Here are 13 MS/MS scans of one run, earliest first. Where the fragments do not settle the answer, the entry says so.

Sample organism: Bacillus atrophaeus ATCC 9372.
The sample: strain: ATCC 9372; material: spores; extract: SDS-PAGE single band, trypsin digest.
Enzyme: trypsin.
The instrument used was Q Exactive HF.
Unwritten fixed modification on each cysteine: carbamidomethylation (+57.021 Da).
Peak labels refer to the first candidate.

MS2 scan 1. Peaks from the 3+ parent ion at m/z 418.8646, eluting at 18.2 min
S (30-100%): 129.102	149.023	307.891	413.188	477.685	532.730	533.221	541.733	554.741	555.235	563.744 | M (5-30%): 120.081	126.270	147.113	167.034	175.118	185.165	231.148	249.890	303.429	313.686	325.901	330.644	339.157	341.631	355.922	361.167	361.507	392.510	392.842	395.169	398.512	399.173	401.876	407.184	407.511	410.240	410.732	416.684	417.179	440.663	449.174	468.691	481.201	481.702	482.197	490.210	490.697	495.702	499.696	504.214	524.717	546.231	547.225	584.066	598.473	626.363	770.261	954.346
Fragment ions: nothing assigned
Peptide call: no peptide assigned
Neutral mass: 1253.572 Da

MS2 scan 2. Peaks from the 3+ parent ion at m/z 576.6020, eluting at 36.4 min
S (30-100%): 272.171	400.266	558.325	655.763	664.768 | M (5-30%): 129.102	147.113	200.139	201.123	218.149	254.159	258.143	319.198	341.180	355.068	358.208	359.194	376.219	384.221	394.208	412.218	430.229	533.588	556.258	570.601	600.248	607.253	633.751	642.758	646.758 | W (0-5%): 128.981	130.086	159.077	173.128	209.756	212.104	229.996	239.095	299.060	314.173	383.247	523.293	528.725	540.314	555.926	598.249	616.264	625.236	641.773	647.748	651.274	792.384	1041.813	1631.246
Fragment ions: nothing assigned
Peptide call: unassigned
Neutral mass: 1726.784 Da

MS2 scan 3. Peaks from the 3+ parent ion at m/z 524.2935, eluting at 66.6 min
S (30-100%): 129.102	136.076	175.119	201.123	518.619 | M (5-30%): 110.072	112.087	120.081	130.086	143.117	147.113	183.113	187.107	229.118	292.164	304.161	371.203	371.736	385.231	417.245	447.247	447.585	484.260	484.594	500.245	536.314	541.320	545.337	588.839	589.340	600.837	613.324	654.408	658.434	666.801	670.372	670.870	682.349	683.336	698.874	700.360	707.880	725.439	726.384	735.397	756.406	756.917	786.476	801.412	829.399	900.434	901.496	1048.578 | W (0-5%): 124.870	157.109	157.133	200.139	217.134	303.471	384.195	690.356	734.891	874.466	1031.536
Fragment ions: 175.119 = y(1), 304.161 = y(2), 417.245 = y(3), 545.337 = y(4), 786.476 = y(6), 1048.578 = y(8), 588.839 = y(9)^2, 670.372 = y(10)^2, 447.247 = y(10)^3, 734.891 = y(11)^2, 229.118 = b(2), 157.109 = y(1)-H2O, 385.231 = y(6)-NH3^2, 726.384 = y(11)-NH3^2, 201.123 = a(2), 112.087 = immonium R-NH3, 120.081 = immonium F, 136.076 = immonium Y, 447.585 = y(10)^3+i, 589.340 = y(9)^2+i, 670.870 = y(10)^2+i, 735.397 = y(11)^2+i
Peptide call: VEYKFDQLKIER with an M+3 precursor (high)
Neutral mass: 1569.859 Da (M+3 peak)

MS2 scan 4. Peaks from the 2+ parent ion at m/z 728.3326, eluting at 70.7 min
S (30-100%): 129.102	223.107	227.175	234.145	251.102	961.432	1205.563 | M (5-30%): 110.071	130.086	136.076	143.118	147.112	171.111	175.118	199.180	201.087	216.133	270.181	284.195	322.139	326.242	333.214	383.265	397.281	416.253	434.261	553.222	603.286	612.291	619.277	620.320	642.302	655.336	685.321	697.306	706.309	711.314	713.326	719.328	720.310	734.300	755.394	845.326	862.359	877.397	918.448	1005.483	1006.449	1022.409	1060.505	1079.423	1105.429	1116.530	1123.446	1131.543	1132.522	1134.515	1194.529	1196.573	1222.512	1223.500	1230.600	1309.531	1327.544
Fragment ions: 147.112 = y(1), 234.145 = y(2), 333.214 = y(3), 434.261 = y(4), 642.302 = y(6), 755.394 = y(7), 918.448 = y(8), 1005.483 = y(9), 1134.515 = y(10), 1205.563 = y(11), 603.286 = y(11)^2, 251.102 = b(2), 322.139 = b(3), 1022.409 = b(9), 1123.446 = b(10), 1222.512 = b(11), 1309.531 = b(12), 129.102 = y(1)-H2O, 130.086 = y(1)-NH3, 216.133 = y(2)-H2O, 416.253 = y(4)-H2O, 1116.530 = y(10)-H2O, 1105.429 = b(10)-H2O, 223.107 = a(2), 1194.529 = a(11), 719.328 = parent-H2O^2, 143.118 = internal LG-CO, 171.111 = internal LG, 201.087 = internal AE, 136.076 = immonium Y
Peptide call: SYAESYLGETVSK plus a sodium ion in place of a proton (+21.982 Da), site not determined (fairly high)
Neutral mass: 1454.651 Da

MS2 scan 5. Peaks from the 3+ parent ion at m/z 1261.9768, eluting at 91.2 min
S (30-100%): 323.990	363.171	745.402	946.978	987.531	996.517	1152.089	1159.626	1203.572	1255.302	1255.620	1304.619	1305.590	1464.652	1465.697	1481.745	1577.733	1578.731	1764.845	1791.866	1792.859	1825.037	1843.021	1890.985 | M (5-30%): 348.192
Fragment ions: 745.402 = y(7), 1203.572 = y(12), 1304.619 = y(13), 1464.652 = y(14), 1577.733 = y(15), 1791.866 = y(17), 1481.745 = b(12), 1764.845 = b(15), 946.978 = b(16)^2, 996.517 = b(17)^2, 1255.620 = parent-H2O^3, 1578.731 = y(15)+i, 1792.859 = y(17)+i
Peptide call: NTFIEHNEINRIPAN[Deamidated]KVTILCTGSQGEPMAALSR with an M+1 precursor (low) / NTFIEHNEINRIPANKVTILCTGSQGEPMAALSR with an M+2 precursor (very low) / NTFIEHN[Deamidated]EINRIPANKVTILCTGSQGEPMAALSR with an M+1 precursor (very low) / NTFIEHNEIN[Deamidated]RIPANKVTILCTGSQGEPMAALSR with an M+1 precursor (very low)
Neutral mass: 3782.909 Da (M+1 peak)

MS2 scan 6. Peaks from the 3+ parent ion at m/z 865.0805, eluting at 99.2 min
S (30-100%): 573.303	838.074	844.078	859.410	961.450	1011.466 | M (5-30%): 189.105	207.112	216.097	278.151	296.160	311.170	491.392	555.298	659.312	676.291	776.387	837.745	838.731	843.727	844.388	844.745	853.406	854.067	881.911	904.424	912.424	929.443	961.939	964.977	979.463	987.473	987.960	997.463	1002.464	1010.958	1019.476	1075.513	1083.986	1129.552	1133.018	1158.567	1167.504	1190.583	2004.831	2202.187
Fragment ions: 278.151 = y(2), 573.303 = y(5), 1129.552 = y(11), 912.424 = y(17)^2, 961.939 = y(18)^2, 1133.018 = y(21)^2, 216.097 = b(2), 555.298 = y(5)-H2O, 311.170 = b(3)-H2O, 859.410 = parent-NH3^3, 296.160 = internal PPT
Peptide call: QSIVENVTQGEQIPAM[Oxidation]AAVPPTMK, carrying a calcium ion in place of two protons (+37.947 Da) at an undetermined site (low)
Neutral mass: 2592.220 Da

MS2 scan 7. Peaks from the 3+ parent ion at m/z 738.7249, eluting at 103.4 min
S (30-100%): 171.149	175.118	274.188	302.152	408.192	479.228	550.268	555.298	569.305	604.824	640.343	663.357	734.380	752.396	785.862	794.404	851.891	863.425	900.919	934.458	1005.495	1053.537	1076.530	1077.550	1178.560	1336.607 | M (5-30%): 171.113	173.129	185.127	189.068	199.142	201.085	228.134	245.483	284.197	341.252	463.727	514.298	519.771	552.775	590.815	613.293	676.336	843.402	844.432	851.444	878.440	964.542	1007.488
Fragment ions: 408.192 = y(3), 479.228 = y(4), 550.268 = y(5), 663.357 = y(6), 734.380 = y(7), 863.425 = y(8), 934.458 = y(9), 1005.495 = y(10), 1076.530 = y(11), 794.404 = b(7), 519.771 = b(9)^2, 569.305 = b(10)^2, 604.824 = b(11)^2, 640.343 = b(12)^2, 171.113 = internal VA, 185.127 = internal AI, 201.085 = internal AE, 228.134 = internal IN, 284.197 = internal LVA, 341.252 = internal KVI
Peptide call: SKVINHDMLVAAAEAIAACTK with an M+1 precursor (fairly high)
Neutral mass: 2213.153 Da (M+1 peak)

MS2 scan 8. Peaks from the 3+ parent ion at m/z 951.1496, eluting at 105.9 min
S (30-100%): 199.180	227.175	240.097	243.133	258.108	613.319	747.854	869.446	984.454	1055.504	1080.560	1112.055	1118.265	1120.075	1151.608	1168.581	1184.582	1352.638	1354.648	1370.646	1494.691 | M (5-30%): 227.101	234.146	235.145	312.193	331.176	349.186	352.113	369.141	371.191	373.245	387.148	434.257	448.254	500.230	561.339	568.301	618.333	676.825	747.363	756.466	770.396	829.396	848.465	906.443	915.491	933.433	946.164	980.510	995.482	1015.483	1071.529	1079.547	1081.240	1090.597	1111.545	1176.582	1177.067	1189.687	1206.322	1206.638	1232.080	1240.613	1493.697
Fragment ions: 234.146 = y(2), 434.257 = y(4), 869.446 = y(8), 984.454 = y(9), 1055.504 = y(10), 1168.581 = y(11), 1370.646 = y(12), 1071.529 = y(20)^2, 1120.075 = y(21)^2, 1184.582 = y(22)^2, 227.175 = b(2), 613.319 = b(5), 1352.638 = y(12)-H2O, 676.825 = y(12)-H2O^2, 1111.545 = y(21)-NH3^2, 199.180 = a(2), 312.193 = internal PIT, 369.141 = internal EQE-H2O, 371.191 = internal LEQ, 387.148 = internal EQE, 500.230 = internal LEQE
Peptide call: LLEQEPITTDGGKVW[Oxidation]IADSSNFTVSK (very low)
Neutral mass: 2850.427 Da

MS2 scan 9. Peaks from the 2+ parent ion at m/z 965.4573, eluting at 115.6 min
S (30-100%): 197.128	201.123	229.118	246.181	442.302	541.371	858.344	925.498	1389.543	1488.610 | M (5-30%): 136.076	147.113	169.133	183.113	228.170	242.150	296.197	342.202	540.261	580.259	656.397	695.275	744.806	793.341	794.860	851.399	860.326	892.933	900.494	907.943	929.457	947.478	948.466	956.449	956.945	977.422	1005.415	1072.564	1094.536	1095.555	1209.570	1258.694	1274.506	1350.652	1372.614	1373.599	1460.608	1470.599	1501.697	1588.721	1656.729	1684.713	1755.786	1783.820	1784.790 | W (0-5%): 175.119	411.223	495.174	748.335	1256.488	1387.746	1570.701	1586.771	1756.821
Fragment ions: 147.113 = y(1), 246.181 = y(2), 442.302 = y(4), 541.371 = y(5), 656.397 = y(6), 925.498 = y(9), 1072.564 = y(10), 1350.652 = y(12), 1588.721 = y(14), 794.860 = y(14)^2, 851.399 = y(15)^2, 907.943 = y(16)^2, 229.118 = b(2), 342.202 = b(3), 580.259 = b(5), 858.344 = b(7), 1005.415 = b(8), 1274.506 = b(11), 1389.543 = b(12), 1488.610 = b(13), 228.170 = y(2)-H2O, 1570.701 = y(14)-H2O, 411.223 = b(4)-H2O, 1470.599 = b(13)-H2O, 201.123 = a(2), 977.422 = a(8), 1460.608 = a(13), 956.449 = parent-H2O^2, 956.945 = parent-NH3^2, 169.133 = internal VP-CO, 197.128 = internal VP, 296.197 = internal VPV, 136.076 = immonium Y
Peptide call: DLLSEYDFPGDDVPVVK and a sodium ion in place of a proton (+21.982 Da), position not fixed by the fragments (fairly high)
Neutral mass: 1928.900 Da

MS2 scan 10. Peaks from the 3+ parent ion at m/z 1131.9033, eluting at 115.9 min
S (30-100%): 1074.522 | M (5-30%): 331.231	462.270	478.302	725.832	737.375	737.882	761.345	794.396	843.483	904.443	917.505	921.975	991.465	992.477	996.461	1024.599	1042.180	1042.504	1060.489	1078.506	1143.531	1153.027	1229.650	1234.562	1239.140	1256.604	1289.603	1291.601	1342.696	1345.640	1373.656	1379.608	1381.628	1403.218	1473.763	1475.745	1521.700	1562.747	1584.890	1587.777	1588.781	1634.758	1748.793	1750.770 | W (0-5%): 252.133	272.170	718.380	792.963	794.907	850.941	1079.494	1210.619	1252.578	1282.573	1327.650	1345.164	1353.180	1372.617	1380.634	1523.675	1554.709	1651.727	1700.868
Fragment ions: 331.231 = y(3), 478.302 = y(4), 917.505 = y(7), 1473.763 = y(12), 737.375 = y(12)^2, 1587.777 = y(13), 794.396 = y(13)^2, 1700.868 = y(14), 850.941 = y(14)^2, 921.975 = y(16)^2, 1252.578 = y(22)^2, 1380.634 = y(25)^2, 1562.747 = y(29)^2, 1074.522 = y(30)^3, 737.882 = y(12)^2+i, 1588.781 = y(13)+i
Peptide call: GLPPGPIANAGESSWDAALNPDKTDYLYFLAK with an M+2 precursor (fairly high)
Neutral mass: 3392.688 Da (M+2 peak)

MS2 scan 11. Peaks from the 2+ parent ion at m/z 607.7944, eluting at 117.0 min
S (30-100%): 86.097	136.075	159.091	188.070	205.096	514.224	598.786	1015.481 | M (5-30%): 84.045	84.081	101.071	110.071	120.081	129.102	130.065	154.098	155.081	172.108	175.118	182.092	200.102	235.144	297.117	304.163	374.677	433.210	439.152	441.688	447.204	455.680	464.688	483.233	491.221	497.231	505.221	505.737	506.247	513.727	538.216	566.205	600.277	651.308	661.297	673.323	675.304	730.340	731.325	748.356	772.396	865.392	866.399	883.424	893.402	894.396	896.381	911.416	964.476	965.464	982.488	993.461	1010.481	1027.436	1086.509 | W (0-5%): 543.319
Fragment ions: nothing assigned
Peptide call: none found
Neutral mass: 1213.574 Da

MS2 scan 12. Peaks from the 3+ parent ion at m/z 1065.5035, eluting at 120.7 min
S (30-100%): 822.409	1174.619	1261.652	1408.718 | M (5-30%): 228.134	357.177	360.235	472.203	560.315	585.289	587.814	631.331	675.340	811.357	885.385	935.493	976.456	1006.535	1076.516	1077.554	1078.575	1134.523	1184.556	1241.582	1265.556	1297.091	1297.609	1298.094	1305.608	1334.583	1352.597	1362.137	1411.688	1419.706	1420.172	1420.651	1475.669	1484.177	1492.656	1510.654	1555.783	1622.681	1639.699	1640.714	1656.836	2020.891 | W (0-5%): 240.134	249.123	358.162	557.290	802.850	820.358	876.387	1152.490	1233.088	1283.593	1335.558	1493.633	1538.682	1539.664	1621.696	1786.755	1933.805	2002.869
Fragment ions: 360.235 = y(3), 560.315 = y(5), 675.340 = y(6), 822.409 = y(7), 935.493 = y(8), 1006.535 = y(9), 1077.554 = y(10), 1174.619 = y(11), 587.814 = y(11)^2, 1261.652 = y(12), 631.331 = y(12)^2, 1408.718 = y(13), 1555.783 = y(14), 1656.836 = y(15), 1184.556 = y(21)^2, 1241.582 = y(22)^2, 1305.608 = y(23)^2, 1362.137 = y(24)^2, 1484.177 = y(26)^2, 228.134 = b(2), 357.177 = b(3), 472.203 = b(4), 585.289 = b(5), 1152.490 = b(10), 1265.556 = b(11), 1352.597 = b(12), 1538.682 = b(13), 1639.699 = b(14), 2020.891 = b(17), 1233.088 = y(22)-NH3^2, 1297.091 = y(23)-NH3^2, 1475.669 = y(26)-NH3^2, 1334.583 = b(12)-H2O, 1335.558 = b(12)-NH3, 1621.696 = b(14)-H2O, 1622.681 = b(14)-NH3, 2002.869 = b(17)-H2O, 557.290 = a(5), 240.134 = internal PAA, 249.123 = internal TF, 358.162 = internal LED, 1640.714 = b(14)+i
Peptide call: NLEDLQNTDSISWTFFSPAAIFDAEGKR with a sodium ion in place of a proton (+21.982 Da) (unlocalised) (fairly high)
Neutral mass: 3193.489 Da

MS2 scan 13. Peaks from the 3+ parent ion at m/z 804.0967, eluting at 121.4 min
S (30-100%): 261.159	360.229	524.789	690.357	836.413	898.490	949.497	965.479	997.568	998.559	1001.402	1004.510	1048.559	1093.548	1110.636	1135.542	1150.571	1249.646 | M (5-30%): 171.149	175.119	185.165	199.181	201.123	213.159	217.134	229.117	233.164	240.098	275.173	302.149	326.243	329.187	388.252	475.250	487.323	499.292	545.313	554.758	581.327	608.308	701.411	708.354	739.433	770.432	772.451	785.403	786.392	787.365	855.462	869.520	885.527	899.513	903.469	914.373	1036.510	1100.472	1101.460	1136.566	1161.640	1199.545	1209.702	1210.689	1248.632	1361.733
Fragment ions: 275.173 = y(2), 690.357 = y(7), 903.469 = y(9), 1004.510 = y(10), 1135.542 = y(11), 1248.632 = y(12), 1361.733 = y(13), 608.308 = b(5), 836.413 = b(7), 949.497 = b(8), 475.250 = b(8)^2, 1048.559 = b(9), 524.789 = b(9)^2, 1161.640 = b(10), 581.327 = b(10)^2, 787.365 = y(8)-NH3, 302.149 = internal PGF, 326.243 = internal LVL, 1249.646 = y(12)+i
Peptide call: HVIEELDLVLLMTVNPGFGGQK with an M+1 precursor (fairly high)
Neutral mass: 2409.268 Da (M+1 peak)